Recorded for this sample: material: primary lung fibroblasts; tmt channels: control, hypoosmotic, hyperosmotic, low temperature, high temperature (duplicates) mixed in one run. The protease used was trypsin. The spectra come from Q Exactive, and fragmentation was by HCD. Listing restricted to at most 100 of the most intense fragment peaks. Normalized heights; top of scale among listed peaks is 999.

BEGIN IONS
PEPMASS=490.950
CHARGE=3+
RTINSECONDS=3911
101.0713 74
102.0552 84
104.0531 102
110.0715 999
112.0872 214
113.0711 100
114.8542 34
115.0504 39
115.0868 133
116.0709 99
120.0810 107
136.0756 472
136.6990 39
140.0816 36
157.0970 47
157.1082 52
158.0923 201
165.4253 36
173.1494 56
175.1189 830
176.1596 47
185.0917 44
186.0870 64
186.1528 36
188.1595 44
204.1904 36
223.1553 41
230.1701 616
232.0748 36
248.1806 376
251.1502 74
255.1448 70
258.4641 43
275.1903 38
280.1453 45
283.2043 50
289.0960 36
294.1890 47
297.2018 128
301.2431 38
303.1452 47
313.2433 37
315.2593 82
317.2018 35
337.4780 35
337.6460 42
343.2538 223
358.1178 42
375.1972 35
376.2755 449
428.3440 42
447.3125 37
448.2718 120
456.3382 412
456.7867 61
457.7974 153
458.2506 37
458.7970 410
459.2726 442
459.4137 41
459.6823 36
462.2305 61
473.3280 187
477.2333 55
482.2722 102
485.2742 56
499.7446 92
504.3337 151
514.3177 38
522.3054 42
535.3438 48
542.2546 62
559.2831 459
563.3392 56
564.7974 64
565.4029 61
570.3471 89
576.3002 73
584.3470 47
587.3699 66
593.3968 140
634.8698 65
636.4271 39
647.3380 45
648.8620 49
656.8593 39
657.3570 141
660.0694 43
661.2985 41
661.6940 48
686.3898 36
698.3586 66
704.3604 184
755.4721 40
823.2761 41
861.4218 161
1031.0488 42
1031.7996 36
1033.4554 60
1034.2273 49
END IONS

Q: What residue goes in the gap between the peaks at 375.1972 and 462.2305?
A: Gap 87.0333: serine (S), residue mass 87.0320.

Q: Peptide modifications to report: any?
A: Yes. The peptide carries the following: a TMT 6/10/11-plex tag on the N-terminus.

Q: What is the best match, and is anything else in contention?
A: (tmt)-LLHYRPSAER
Confidence in the match: 0.99

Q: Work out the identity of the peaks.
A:
  102.0552 imm E
  110.0715 imm H
  112.0872 imm R-NH3
  136.0756 imm Y
  157.0970 internal-PS-CO
  157.1082 y1-H2O
  158.0923 y1-NH3
  175.1189 y1
  185.0917 internal-PS
  223.1553 internal-LH-CO
  230.1701 cleaved tag
  251.1502 internal-LH
  280.1453 y5²⁺
  297.2018 b3²⁺
  315.2593 a1
  343.2538 b1
  375.1972 y3
  428.3440 a2
  448.2718 b5-NH3²⁺
  456.3382 b2
  456.7867 b5²⁺
  462.2305 y4
  485.2742 precursor-NH3³⁺
  499.7446 y8-NH3²⁺
  542.2546 y5-NH3
  559.2831 y5
  564.7974 y9²⁺
  565.4029 a3
  584.3470 b8²⁺
  593.3968 b3
  648.8620 b9²⁺
  698.3586 y6-NH3
  861.4218 y7-NH3